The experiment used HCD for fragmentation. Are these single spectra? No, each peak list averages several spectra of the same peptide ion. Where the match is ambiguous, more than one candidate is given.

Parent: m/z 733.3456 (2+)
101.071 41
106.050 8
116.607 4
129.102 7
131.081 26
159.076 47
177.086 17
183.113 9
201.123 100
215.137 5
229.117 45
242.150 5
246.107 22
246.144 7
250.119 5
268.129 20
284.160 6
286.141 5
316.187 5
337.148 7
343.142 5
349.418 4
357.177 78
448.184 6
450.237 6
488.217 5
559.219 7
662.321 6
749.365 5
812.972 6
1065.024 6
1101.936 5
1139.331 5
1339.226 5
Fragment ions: Q immonium 101.071, y1 106.050, y2-H2O 159.076, y2 177.086, a2 201.123, internal-TL 215.137, b2 229.117, internal-IQ 242.150, y3-H2O 246.107, internal-PST-H2O 268.129, internal-PST 286.141, b3 357.177, internal-MTQS 448.184, b4 488.217, y8 749.365
Leading candidate: DIQMTQSPSTLSAS 99%
Formula: C59H100N16O25S
Monoisotopic mass: 1464.6766 Da
Intensity explained: 76%
Residues whose order the peaks leave open: D1-I2, T5-Q6, S7-S12